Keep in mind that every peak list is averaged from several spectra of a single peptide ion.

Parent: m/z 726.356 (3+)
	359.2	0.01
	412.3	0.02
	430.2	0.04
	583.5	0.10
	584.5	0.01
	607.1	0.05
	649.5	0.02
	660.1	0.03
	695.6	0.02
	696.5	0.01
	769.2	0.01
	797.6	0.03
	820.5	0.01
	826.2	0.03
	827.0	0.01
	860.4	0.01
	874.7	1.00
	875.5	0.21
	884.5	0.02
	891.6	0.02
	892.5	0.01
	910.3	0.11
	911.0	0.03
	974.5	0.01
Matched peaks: 660.1: y_13(2+) | 695.6: y_14(2+) | 797.6: y_16(2+) | 826.2: y_17(2+) | 874.7: y_18(2+) | 583.5: y_18(3+) | 910.3: y_19(2+) | 607.1: y_19(3+) | 430.2: b_5 | 911.0: b_19(2+)
ID: DDGAAPGGFAPSFRGGFGRPVAA
Conf.: 0.90
PTMs: none
Theoretical neutral mass: 2176.0450 Da
Share of listed intensity explained: 78%
Source protein: Small ribosomal subunit protein eS10B (rps1002, O13614)
Residues: 125-147
Species: Schizosaccharomyces pombe
Order not fixed by the main ion series: D1-A4, G8-F9, P11-R19, P20-A23

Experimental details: Species: Schizosaccharomyces pombe. For these spectra the fragmentation method was CID. The fragment scans are low resolution (about ±0.5 m/z).